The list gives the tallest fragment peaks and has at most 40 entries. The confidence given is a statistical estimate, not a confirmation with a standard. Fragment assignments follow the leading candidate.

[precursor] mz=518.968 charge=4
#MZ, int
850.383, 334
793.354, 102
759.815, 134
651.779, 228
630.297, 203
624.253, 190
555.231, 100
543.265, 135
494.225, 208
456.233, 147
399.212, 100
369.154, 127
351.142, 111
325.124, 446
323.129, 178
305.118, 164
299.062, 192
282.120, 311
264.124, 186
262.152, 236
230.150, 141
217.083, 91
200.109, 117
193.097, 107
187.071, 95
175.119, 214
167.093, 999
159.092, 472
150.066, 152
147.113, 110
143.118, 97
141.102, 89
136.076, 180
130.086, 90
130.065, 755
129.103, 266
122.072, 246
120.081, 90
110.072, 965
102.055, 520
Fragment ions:
102.055	E immonium
110.072	H immonium
136.076	Y immonium
159.092	W immonium
167.093	a1
175.119	y1
187.071	int(EG)
200.109	y3²⁺
217.083	int(SE)
262.152	y2
282.120	b2
351.142	b3-H2O
369.154	b3
399.212	y3
456.233	y4
494.225	y9²⁺
543.265	y5
555.231	b4
624.253	b5-H2O
630.297	y6
651.779	y12²⁺
759.815	y14²⁺
793.354	y7
850.383	y8
ID: [+57.0215]-HSSWSEGEEHGYSSGHSR
P(correct): 0.60
Runners-up: H[+57.0215]SSWSEGEEHGYSSGHSR, 0.15

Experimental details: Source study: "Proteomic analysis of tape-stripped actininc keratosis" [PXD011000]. Source species: Homo sapiens. Experimental condition: material: skin stratum corneum (tape strip); clinical group: actinic keratosis lesion. Digestion was done with trypsin. MS/MS on Q Exactive, fragmentation by HCD.